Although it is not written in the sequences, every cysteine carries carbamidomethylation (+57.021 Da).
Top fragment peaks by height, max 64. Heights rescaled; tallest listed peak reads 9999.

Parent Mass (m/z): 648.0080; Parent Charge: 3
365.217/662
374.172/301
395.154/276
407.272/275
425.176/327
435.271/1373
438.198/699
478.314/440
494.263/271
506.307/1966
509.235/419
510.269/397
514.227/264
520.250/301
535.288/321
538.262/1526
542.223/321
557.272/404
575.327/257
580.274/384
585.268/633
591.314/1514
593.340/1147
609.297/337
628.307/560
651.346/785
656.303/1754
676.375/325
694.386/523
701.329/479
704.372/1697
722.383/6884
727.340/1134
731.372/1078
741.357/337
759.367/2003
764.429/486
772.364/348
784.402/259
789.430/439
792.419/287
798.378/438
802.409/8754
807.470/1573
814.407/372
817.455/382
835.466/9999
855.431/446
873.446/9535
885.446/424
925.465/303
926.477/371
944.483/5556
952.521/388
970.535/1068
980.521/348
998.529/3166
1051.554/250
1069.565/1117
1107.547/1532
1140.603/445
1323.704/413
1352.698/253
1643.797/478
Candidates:
* ALLHASELYAAAT(-18.01)GPEFAK - good, 85%
Mods: dehydration on T13 | Molecular formula: C90H136N22O26 | Share of listed intensity explained: 78% | From protein: Dihydrolipoyl dehydrogenase (CCNA_00346, A0A0H3C3C8) | Residues: 52-70 | Protein's organism: Caulobacter vibrioides | Order taken from the database: A1-H4, T13-G14, F17-K19
Explained peaks:
365.217	y3
494.263	y4
591.314	y5
731.372	y7
802.409	y8
873.446	y9
944.483	y10
1107.547	y11
435.271	b4
506.307	b5
593.340	b6
722.383	b7
835.466	b8
998.529	b9
1069.565	b10
535.288	b10(2+)
1140.603	b11
784.402	y8-H2O
855.431	y9-H2O
926.477	y10-H2O
575.327	b6-H2O
704.372	b7-H2O
817.455	b8-H2O
980.521	b9-H2O
1051.554	b10-H2O
478.314	a5
694.386	a7
807.470	a8
970.535	a9
374.172	int PEF
425.176	int HASE

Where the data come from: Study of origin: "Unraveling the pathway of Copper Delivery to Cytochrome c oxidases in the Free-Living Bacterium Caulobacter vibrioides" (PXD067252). Species sampled: Caulobacter vibrioides NA1000. Sample conditions: strain: NA1000; material: whole cells. The protease here was trypsin. Run on timsTOF Pro.